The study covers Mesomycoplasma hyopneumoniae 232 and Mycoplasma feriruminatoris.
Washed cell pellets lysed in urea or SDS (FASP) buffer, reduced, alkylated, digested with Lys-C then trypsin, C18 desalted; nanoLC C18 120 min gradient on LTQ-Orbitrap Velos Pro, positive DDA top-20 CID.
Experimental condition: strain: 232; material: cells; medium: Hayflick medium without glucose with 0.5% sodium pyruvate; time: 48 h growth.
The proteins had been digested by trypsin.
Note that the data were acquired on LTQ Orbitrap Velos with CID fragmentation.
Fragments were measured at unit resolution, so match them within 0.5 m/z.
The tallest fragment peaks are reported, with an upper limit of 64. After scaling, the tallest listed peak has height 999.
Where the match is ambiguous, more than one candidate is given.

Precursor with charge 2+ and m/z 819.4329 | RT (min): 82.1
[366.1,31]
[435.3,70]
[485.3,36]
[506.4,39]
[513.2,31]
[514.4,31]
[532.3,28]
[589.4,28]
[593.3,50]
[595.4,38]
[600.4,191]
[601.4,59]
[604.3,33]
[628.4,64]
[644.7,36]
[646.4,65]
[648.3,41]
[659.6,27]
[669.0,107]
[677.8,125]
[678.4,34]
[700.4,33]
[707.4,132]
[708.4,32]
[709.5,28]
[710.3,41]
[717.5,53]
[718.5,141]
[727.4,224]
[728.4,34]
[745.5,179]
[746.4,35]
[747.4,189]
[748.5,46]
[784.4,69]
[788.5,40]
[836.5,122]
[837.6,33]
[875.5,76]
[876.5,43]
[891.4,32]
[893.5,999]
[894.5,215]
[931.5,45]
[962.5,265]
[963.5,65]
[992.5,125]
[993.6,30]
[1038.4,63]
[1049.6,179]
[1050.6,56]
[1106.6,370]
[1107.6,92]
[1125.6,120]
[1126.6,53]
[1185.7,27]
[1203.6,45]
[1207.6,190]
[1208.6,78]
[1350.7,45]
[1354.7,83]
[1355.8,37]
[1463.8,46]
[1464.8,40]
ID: ALVFTGGVGENSAFIR
Match confidence: 99%
Competing matches: none close
Modified residues: none | Elemental formula: C74H116N20O22 | Monoisotopic mass: 1636.8573 Da | Error: -3.7 ppm | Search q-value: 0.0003 | Organism: Mesomycoplasma hyopneumoniae | Measured neutral mass: 1636.851 Da | Order not shown by the fragments: A1-V3
Fragment assignments: 435.3 (y3), 506.4 (y4), 514.4 (b5-H2O), 532.3 (b5), 589.4 (b6), 593.3 (y5), 628.4 (b7-H2O), 646.4 (b7), 669.0 (y13-H2O²⁺), 677.8 (y13²⁺), 707.4 (y6), 708.4 (y6 13C), 717.5 (a8), 718.5 (y14-H2O²⁺), 727.4 (b8-H2O or y14²⁺), 745.5 (b8), 746.4 (b8 13C), 836.5 (y7), 837.6 (y7 13C), 875.5 (y8-H2O), 893.5 (y8), 894.5 (y8 13C), 931.5 (b10), 992.5 (y9), 993.6 (y9 13C), 1049.6 (y10), 1050.6 (y10 13C), 1106.6 (y11), 1107.6 (y11 13C), 1185.7 (b13-H2O), 1203.6 (b13), 1207.6 (y12), 1208.6 (y12 13C), 1350.7 (b14), 1354.7 (y13), 1355.8 (y13 13C), 1463.8 (b15), 1464.8 (b15 13C)